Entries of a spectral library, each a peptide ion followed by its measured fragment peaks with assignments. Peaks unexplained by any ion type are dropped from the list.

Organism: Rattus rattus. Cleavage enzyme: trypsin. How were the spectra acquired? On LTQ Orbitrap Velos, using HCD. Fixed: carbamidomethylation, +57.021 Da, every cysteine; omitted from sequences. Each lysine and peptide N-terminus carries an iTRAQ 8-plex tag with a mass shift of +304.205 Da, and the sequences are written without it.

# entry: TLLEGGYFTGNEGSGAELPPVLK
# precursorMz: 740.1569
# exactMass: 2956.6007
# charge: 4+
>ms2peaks
  102.055 / 0.06 (Imm-E)
  129.066 / 0.03 (int GA)
  136.076 / 0.38 (Imm-Y)
  169.133 / 0.15 (int PV-CO)
  195.113 / 0.03 (int PP)
  197.128 / 0.13 (int PV)
  201.087 / 0.04 (int AE)
  216.098 / 0.04 (int SGA)
  243.134 / 0.04 (int LE)
  244.093 / 0.05 (int NE)
  249.122 / 0.04 (int FT)
  258.109 / 0.04 (int GAE)
  273.120 / 0.06 (int TGN)
  294.181 / 0.08 (int PPV)
  301.114 / 0.04 (int GNE)
  305.209 / 0.06 (cleaved tag)
  380.764 / 0.20 (y4 2+)
  402.161 / 0.06 (int TGNE)
  406.257 / 0.15 (b1)
  429.290 / 1.00 (y5 2+)
  451.315 / 0.42 (y1)
  491.347 / 0.05 (a2)
  501.331 / 0.06 (b2-H2O)
  519.340 / 0.24 (b2)
  564.398 / 0.38 (y2)
  604.430 / 0.04 (a3)
  632.425 / 0.25 (b3)
  663.466 / 0.12 (y3)
  760.521 / 0.33 (y4)
  818.489 / 0.12 (b5)
  857.573 / 0.57 (y5)
  875.512 / 0.42 (b6)
  1010.579 / 0.14 (a7)
  1038.575 / 0.36 (b7)
  1185.640 / 0.11 (b8)
  1286.699 / 0.03 (b9)
Confidence: 99%

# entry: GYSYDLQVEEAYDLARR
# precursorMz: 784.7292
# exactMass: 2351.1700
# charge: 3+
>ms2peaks
  101.071 / 0.19 (Imm-Q)
  102.055 / 0.08 (Imm-E)
  112.087 / 0.13 (Imm-R-NH3)
  136.076 / 0.79 (Imm-Y)
  158.092 / 0.07 (y1-NH3)
  175.119 / 0.80 (y1)
  201.124 / 0.17 (int DL-CO)
  223.108 / 0.17 (int YS-CO)
  229.118 / 0.16 (int DL)
  242.150 / 0.16 (int LQ)
  251.103 / 0.15 (int YS)
  258.174 / 0.48 (y4 2+)
  259.093 / 0.07 (int EE)
  279.097 / 0.21 (int YD)
  350.134 / 0.08 (int AYD)
  357.177 / 0.06 (int DLQ)
  362.231 / 0.38 (b1)
  366.128 / 0.23 (int SYD)
  385.230 / 0.15 (y3-NH3)
  432.739 / 0.08 (y7 2+)
  497.299 / 0.21 (a2)
  498.314 / 0.24 (y4-NH3)
  515.341 / 0.17 (y4)
  525.294 / 0.32 (b2)
  584.332 / 0.07 (a3)
  594.317 / 0.18 (b3-H2O)
  612.326 / 0.36 (b3)
  613.339 / 0.18 (y5-NH3)
  731.888 / 0.09 (y12 2+)
  747.395 / 0.06 (a4)
  775.391 / 0.07 (b4)
  776.402 / 0.09 (y6-NH3)
  847.447 / 0.10 (y7-NH3)
  890.418 / 1.00 (b5)
  975.506 / 0.06 (y8-H2O)
  976.487 / 0.07 (y8-NH3)
  1003.502 / 0.13 (b6)
  1105.527 / 0.07 (y9-NH3)
  1131.556 / 0.07 (b7)
  1204.586 / 0.06 (y10-NH3)
Confidence: 99%